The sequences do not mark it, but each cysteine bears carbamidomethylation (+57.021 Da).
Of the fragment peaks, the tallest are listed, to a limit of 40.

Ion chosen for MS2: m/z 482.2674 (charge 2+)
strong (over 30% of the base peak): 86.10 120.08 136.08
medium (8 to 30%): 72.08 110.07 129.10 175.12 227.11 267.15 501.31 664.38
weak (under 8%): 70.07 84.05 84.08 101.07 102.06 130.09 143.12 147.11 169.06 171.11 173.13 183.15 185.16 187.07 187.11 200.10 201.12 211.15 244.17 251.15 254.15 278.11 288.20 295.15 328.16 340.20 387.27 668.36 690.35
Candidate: EGIYNVIR
Assignment confidence: 0.99
PTMs: none; Precursor mass error: +1.8 ppm; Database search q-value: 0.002; Taxon: Caenorhabditis elegans; Neutral mass: 962.520 Da; Residues the ladder does not order: E1-G2
Annotation: 175.12 (y1) | 288.20 (y2) | 387.27 (y3) | 501.31 (y4) | 664.38 (y5) | 187.07 (b2) | 169.06 (b2-H2O) | 102.06 (a1) | 72.08 (V immonium) | 84.05 (E-H2O immonium) | 86.10 (L/I immonium) | 136.08 (Y immonium)

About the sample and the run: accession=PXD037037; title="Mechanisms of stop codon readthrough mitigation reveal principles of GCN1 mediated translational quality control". The study covers Caenorhabditis elegans and Homo sapiens. Digested with trypsin. MS2 spectra: HCD, acquired on Q Exactive HF.